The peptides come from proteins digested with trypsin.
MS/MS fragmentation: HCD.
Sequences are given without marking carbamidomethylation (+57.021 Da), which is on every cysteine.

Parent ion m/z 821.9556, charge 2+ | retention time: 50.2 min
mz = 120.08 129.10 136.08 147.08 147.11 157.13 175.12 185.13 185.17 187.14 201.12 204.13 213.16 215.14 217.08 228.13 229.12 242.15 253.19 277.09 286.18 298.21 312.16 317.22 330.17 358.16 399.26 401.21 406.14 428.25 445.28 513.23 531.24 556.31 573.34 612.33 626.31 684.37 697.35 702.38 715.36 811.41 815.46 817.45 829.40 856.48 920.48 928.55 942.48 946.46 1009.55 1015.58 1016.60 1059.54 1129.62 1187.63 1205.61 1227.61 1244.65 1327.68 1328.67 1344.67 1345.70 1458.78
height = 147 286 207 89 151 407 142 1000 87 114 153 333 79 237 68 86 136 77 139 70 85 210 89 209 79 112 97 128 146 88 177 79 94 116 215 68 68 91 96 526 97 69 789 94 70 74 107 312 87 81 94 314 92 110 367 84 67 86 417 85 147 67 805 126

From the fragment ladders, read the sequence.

With a charge of 2+, the precursor at m/z 821.9556 amounts to 1641.897 Da as a neutral molecule.

Take water plus a proton (19.018) as the start and read the y series from the C-terminus:
y1 147.11: +128.09 = K
y2 204.13: +57.02 = G
y3 317.22: +113.09 = L/I
y4 445.28: +128.06 = Q
y5 573.34: +128.06 = Q
y6 702.38: +129.04 = E
y7 815.46: +113.08 = L/I
y8 928.55: +113.09 = L/I
y9 1015.58: +87.03 = S
y10 1129.62: +114.04 = N
y11 1244.65: +115.03 = D
y12 1345.70: +101.05 = T
y13 1458.78: +113.08 = L/I
Remaining mass between the last y ion and MH+: 184.12 = a gap (could be A + L/I, in either order)

b series, read from the N-terminus, starting from a proton (1.007):
b2 185.13: +184.12 = a gap (could be A + L/I, in either order)
b3 298.21: +113.08 = L/I
b4 399.26: +101.05 = T
b? 715.36: +316.10 = residues not identified by this step

The steps fix [184.12 Da]LTDNSLLEQQLGK, where a mass stands for residues that they leave open. Each L may be isoleucine.

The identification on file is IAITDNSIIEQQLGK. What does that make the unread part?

Gap 184.12 -> IA (184.121)
Total: 1641.894 Da calculated, 1641.897 Da from the precursor.

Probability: 99%
Peak identities: y1-H2O at 129.10, y1 at 147.11, a2 at 157.13, b2 at 185.13, internal IT-CO at 187.14, internal SI at 201.12, y2 at 204.13, internal IT at 215.14, internal TD at 217.08, internal QL at 242.15, internal AIT at 286.18, b3 at 298.21, internal ITD-H2O at 312.16, y3 at 317.22, internal ITD at 330.17, b4 at 399.26, internal AITD at 401.21, y4-NH3 at 428.25, y4 at 445.28, y5-NH3 at 556.31, y5 at 573.34, y6-H2O at 684.37, b7-H2O at 697.35, y6 at 702.38, b7 at 715.36, y7 at 815.46, y8 at 928.55, y9 at 1015.58, y10 at 1129.62, y11-NH3 at 1227.61, y11 at 1244.65, y12-H2O at 1327.68, y12-NH3 at 1328.67, y12 at 1345.70, y13 at 1458.78